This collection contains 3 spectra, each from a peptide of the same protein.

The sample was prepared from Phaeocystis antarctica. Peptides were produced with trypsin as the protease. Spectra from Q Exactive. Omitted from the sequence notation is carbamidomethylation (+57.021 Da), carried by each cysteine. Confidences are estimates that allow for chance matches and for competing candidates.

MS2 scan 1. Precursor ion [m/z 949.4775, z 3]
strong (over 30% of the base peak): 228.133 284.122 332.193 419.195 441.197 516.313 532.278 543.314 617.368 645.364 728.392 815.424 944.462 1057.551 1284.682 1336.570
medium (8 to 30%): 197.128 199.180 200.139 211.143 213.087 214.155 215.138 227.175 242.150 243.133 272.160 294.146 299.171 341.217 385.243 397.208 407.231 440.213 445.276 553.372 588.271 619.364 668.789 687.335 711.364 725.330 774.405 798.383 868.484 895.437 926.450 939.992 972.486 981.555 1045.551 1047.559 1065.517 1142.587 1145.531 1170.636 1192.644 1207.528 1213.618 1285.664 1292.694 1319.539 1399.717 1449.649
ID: ITGM[Oxidation]LLEM[Oxidation]DNGELLNLLESPDALNAK, probability 0.99
Fragment ions:
332.193	y3
445.276	y4
516.313	y5
728.392	y7
815.424	y8
944.462	y9
1057.551	y10
1170.636	y11
1284.682	y12
215.138	b2
272.160	b3
419.195	b4
532.278	b5
645.364	b6
774.405	b7
1207.528	b11
1336.570	b12
1449.649	b13
200.139	y2-H2O
711.364	y7-NH3
926.450	y9-H2O
197.128	b2-H2O
1319.539	b12-NH3
617.368	a6
199.180	LL-CO internal
213.087	PD internal
227.175	LL internal
228.133	LN internal
243.133	LE internal
284.122	PDA internal
299.171	ALN internal
341.217	LLN internal
397.208	PDAL internal

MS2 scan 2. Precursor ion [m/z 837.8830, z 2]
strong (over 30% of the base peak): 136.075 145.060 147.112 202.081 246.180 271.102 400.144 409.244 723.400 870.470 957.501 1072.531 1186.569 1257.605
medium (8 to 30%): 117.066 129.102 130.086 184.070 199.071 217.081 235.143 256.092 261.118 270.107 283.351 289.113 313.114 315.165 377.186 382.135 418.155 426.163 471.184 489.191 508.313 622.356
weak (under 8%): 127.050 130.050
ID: SGGSEANDSFTNVYVK, probability 0.99
Fragment ions:
147.112	y1
246.180	y2
409.244	y3
508.313	y4
622.356	y5
723.400	y6
870.470	y7
957.501	y8
1072.531	y9
1186.569	y10
1257.605	y11
145.060	b2
202.081	b3
289.113	b4
418.155	b5
489.191	b6
129.102	y1-H2O
130.086	y1-NH3
127.050	b2-H2O
184.070	b3-H2O
271.102	b4-H2O
400.144	b5-H2O
471.184	b6-H2O
117.066	a2
261.118	a4
199.071	SE-H2O internal
217.081	SE internal
315.165	TNV internal
136.075	imm(Y)

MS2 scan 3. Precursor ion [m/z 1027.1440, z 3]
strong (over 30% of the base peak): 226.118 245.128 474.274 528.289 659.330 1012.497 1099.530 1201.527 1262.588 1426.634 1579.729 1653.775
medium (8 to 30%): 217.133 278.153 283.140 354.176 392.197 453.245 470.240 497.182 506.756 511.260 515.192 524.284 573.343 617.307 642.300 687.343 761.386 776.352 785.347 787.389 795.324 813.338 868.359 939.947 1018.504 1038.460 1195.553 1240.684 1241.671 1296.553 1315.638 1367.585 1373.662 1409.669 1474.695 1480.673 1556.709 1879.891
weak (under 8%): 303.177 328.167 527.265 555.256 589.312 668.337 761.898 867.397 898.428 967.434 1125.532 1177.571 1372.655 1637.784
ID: GPDGGMPGQAVAYPGAPFFYSPQQMPQQR, probability 0.99
Fragment ions:
303.177	y2
528.289	y4
659.330	y5
787.389	y6
1012.497	y8
506.756	y8 2+
1099.530	y9
1262.588	y10
1409.669	y11
1556.709	y12
1653.775	y13
939.947	y16 2+
515.192	b6
868.359	b10
967.434	b11
1038.460	b12
1201.527	b13
1426.634	b16
511.260	y4-NH3
642.300	y5-NH3
898.428	y7-NH3
497.182	b6-H2O
217.133	PF-CO internal
226.118	PQ internal
245.128	PF internal
283.140	PGQ internal
354.176	PQQ internal
392.197	PFF internal
453.245	PGQAV internal
470.240	PGAPF internal
524.284	PGQAVA internal
555.256	PFFY internal
617.307	PGAPFF internal

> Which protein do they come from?
Polyadenylate-binding protein (PANT1444_LOCUS11531, A0A7S0ETD6).

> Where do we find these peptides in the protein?
SGGSEANDSFTNVYVK (125-140), GPDGGMPGQAVAYPGAPFFYSPQQMPQQR (341-369), ITGMLLEMDNGELLNLLESPDALNAK (521-546).

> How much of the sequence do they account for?
That is 71 of 572 residues, so 12%.